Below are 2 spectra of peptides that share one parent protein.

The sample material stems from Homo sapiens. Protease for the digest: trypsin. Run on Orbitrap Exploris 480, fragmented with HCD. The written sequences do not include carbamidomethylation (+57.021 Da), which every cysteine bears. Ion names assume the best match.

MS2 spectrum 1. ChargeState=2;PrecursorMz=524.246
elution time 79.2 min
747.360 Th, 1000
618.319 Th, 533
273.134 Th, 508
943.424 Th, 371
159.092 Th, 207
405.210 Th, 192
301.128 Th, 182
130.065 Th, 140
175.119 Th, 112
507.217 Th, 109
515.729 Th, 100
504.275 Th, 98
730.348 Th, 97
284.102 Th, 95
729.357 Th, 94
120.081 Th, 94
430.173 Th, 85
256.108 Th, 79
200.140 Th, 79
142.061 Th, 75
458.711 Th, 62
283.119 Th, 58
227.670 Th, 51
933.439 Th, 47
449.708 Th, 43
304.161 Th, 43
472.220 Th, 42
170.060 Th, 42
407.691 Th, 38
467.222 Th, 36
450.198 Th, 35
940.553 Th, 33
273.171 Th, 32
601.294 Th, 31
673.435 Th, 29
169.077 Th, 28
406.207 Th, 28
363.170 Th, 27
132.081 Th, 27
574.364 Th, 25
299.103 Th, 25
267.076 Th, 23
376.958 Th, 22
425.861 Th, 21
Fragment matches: y6 747.360, y5 618.319, a2 273.134, imm W 159.092, y3 405.210, b2 301.128, y1 175.119, precursor-NH3^2 515.729, y4 504.275, b2-NH3 284.102, y6-H2O 729.357, b3 430.173, y7-NH3^2 458.711, b2-H2O 283.119, y7 933.439, y2 304.161, y7^2 467.222, y5-NH3 601.294
Top candidate: NWENVTER
Estimated confidence: 99%
Alternatives: none found

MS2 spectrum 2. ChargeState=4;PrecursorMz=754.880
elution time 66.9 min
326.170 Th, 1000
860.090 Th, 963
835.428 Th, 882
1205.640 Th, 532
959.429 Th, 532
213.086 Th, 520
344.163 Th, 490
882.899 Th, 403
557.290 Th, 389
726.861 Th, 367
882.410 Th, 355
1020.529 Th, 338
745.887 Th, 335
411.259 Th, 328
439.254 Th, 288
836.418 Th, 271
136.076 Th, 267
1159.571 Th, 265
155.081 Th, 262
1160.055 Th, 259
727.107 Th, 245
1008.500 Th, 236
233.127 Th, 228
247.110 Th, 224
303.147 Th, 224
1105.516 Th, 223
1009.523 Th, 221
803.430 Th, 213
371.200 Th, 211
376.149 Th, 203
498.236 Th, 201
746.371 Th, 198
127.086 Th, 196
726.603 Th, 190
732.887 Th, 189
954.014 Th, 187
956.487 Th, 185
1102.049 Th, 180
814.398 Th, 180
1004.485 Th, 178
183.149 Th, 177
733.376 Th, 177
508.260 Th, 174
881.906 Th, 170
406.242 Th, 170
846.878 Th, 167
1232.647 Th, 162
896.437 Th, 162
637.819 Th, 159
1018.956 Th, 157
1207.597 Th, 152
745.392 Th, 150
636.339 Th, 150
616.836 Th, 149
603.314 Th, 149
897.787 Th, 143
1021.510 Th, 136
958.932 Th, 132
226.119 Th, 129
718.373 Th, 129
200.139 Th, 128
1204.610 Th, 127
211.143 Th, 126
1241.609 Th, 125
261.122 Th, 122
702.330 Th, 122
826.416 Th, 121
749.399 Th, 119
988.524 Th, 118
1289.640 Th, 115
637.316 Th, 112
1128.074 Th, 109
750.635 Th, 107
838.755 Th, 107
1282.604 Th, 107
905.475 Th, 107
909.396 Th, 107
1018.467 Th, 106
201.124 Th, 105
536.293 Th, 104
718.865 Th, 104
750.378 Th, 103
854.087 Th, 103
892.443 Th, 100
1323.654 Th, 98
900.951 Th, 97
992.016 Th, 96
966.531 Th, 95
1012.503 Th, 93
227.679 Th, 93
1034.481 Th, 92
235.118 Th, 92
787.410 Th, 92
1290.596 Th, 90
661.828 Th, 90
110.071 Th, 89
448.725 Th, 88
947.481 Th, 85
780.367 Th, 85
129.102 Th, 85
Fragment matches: b3 326.170, y22^3 860.090, y14^2 835.428, y14^3 557.290, y18^2 1020.529, a4 411.259, b4 439.254, imm Y 136.076, y20^2 1159.571, b10 1105.516, y8 1009.523, y14-CH4SO^2 803.430, y3 371.200, int PYD 376.149, y25^4 726.603, y16^2 956.487, y19^2 1102.049, b7 814.398, b18^2 1004.485, a2 183.149, y4 508.260, y7 896.437, y23^3 897.787, y12^2 718.373, b2 211.143, y14-H2O^2 826.416, y6 749.399, y18-CH4SO^2 988.524, y22^2 1289.640, precursor-NH3^4 750.635, precursor-H2O^4 750.378, b23^2 1323.654, y17^2 992.016, b9 1034.481, y11^2 661.828, imm H 110.071, y7^2 448.725, y16-H2O^2 947.481, y1-H2O 129.102
Top candidate: LPDLPYDYGALEPHINAQIM[+15.9949]QLHHSK
Estimated confidence: 99%
Alternatives: none found

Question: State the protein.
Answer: Superoxide dismutase [Mn], mitochondrial (SOD2, P04179).

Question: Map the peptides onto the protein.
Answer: LPDLPYDYGALEPHINAQIMQLHHSK (28-53), NWENVTER (209-216).

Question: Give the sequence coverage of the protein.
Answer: 34 out of 222 residues (15%).